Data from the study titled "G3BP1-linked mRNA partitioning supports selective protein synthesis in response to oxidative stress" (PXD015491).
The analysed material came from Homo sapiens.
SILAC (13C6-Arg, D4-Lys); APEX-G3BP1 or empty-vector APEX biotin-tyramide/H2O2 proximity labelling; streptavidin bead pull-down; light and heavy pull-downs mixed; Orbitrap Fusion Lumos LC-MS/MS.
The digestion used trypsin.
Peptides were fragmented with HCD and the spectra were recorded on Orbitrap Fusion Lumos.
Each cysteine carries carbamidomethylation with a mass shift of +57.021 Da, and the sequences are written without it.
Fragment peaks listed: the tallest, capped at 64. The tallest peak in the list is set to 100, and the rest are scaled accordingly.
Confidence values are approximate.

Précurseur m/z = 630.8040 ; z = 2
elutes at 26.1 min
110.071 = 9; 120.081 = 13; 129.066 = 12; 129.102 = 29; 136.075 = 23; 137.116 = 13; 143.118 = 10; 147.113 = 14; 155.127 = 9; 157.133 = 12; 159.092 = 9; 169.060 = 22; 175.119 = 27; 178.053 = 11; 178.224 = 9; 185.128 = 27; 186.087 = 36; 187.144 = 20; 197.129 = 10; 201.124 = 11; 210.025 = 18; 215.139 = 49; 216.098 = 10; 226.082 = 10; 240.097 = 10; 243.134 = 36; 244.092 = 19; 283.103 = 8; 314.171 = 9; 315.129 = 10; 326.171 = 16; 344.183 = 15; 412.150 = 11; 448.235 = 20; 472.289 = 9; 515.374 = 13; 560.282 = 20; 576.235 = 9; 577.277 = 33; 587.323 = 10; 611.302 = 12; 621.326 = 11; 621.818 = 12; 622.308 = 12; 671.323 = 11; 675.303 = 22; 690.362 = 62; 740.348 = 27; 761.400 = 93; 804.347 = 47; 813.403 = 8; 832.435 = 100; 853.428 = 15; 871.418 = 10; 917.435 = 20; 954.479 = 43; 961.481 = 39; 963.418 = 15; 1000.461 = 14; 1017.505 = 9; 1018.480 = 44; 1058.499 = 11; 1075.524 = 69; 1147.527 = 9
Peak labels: [(175.119, "y1 +R"), (448.235, "y3 +CL"), (577.277, "y4 +E"), (690.362, "y5 +L"), (761.400, "y6 +A"), (832.435, "y7 +A"), (961.481, "y8 +E"), (1075.524, "y9 +N"), (186.087, "b2 +GQ"), (1058.499, "y9-NH3"), (169.060, "b2-NH3"), (283.103, "b3-NH3"), (412.150, "b4-NH3"), (314.171, "internal ALE"), (315.129, "internal NEA")]
First choice: GQNEAALECLR (99%)
Modified residues: only the fixed ones
Molecular formula: C50H85N17O19S
Monoisotopic mass: 1259.5928 Da
Matched intensity: 40%
From protein: Interferon-induced protein with tetratricopeptide repeats 2 (IFIT2, P09913)
Species: Homo sapiens